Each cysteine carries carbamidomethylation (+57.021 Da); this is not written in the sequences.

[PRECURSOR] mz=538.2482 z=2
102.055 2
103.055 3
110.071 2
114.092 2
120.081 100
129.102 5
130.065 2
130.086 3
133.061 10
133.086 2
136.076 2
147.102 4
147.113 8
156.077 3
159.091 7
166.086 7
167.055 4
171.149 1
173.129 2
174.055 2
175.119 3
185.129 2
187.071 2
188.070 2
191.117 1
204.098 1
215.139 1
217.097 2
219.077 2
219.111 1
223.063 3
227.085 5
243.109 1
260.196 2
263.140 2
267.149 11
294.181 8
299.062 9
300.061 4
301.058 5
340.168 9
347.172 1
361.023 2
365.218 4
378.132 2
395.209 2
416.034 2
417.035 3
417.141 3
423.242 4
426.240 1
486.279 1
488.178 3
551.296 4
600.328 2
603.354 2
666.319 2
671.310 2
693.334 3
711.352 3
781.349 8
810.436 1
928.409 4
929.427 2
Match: FFDDWAFK
ID confidence: near certain, 99%
PTMs: none | Calculated monoisotopic mass: 1074.4811 Da | Precursor error: +0.7 ppm
What each peak is:
ion	m/z
imm F	120.081
a2	267.149
y6	781.349
y1	147.113
y2	294.181
imm W	159.091
y1-H2O	129.102
y7	928.409
y3	365.218
y4	551.296
internal DDWA	488.178
internal DDW	417.141
y1-NH3	130.086
internal FDD	378.132
y5	666.319
internal AF	219.111
internal AF-CO	191.117

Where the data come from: The peptides come from proteins digested with trypsin. Fragmentation by HCD; spectra measured on Q Exactive HF.